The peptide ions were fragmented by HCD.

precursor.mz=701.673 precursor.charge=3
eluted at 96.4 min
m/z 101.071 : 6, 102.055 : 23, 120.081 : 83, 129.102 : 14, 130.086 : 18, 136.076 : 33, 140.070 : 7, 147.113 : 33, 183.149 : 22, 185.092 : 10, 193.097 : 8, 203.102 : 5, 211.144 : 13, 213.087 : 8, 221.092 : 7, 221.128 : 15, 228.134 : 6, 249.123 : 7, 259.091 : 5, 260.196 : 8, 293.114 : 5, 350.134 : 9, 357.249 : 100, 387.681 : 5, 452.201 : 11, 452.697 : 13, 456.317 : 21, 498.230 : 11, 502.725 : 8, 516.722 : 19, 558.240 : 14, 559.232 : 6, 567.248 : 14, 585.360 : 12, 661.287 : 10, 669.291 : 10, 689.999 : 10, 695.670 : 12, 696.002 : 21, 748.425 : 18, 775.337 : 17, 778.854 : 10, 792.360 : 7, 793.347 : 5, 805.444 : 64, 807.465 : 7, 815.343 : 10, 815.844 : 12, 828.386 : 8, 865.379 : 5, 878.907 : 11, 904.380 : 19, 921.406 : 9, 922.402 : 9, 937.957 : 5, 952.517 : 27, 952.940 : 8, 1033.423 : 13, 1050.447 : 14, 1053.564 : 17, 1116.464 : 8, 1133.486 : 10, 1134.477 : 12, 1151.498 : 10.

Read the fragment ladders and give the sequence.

Precursor m/z 701.673 at 3+ works out to 2101.997 Da neutral mass.

Stepping through the y ions from the C-terminus, beginning from water plus a proton (19.018):
y1 147.113: +128.095 = K
y2 260.196: +113.083 = L/I
y3 357.249: +97.053 = P
y4 456.317: +99.068 = V
y5 585.360: +129.043 = E
y6 748.425: +163.065 = Y
y7 805.444: +57.019 = G
y8 952.517: +147.073 = F
y9 1053.564: +101.047 = T
MH+ minus the last y ion: 1049.44 = an unresolved gap

Starting from a proton (1.007), the b series reads from the N-terminus:
b(n) 792.360: +791.353 = an unresolved gap
b(n) 921.406: +129.046 = E
b(n) 1050.447: +129.041 = E
b(n) 1151.498: +101.051 = T

These singly charged ions give only part of the sequence: (791.353 Da)EETFGYEVPLK. L is written for L/I.

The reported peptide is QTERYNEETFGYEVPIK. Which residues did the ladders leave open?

Gap 791.353 -> QTERYN (791.356)
Its calculated mass is 2101.996 Da, and the precursor gives 2101.997.

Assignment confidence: very strong
Assignments: y3+ at 357.249 | immonium F at 120.081 | y7+ at 805.444 | y1+ at 147.113 | immonium Y at 136.076 | y8+ at 952.517 | immonium E at 102.055 | int(PI-CO) at 183.149 | y4+ at 456.317 | parent-NH3+++ at 696.002 | b7-NH3+ at 904.380 | b8-H2O++ at 516.722 | y1-NH3+ at 130.086 | y6+ at 748.425 | y9+ at 1053.564 | b6-NH3+ at 775.337 | int(TF-CO) at 221.128 | b8+ at 1050.447 | b9-H2O++ at 567.248 | y1-H2O+ at 129.102 | b8-NH3+ at 1033.423 | b7-NH3++ at 452.697 | int(PI) at 211.144 | b9-NH3+ at 1134.477 | b13-NH3++ at 815.844 | parent-H2O+++ at 695.670 | y5+ at 585.360 | b4-NH3+ at 498.230 | b7-H2O++ at 452.201 | b9+ at 1151.498 | b13-H2O++ at 815.343 | b9-H2O+ at 1133.486 | b5-NH3+ at 661.287 | b11-H2O++ at 669.291 | b15++ at 922.402 | int(GYE) at 350.134 | b7+ at 921.406 | y2+ at 260.196 | b2-NH3+ at 213.087 | int(GY-CO) at 193.097 | int(GY) at 221.092 | int(TF) at 249.123 | b6+ at 792.360 | a1+ at 101.071 | b14-NH3++ at 865.379 | int(EE) at 259.091 | int(YE) at 293.114 | b6-H2O++ at 387.681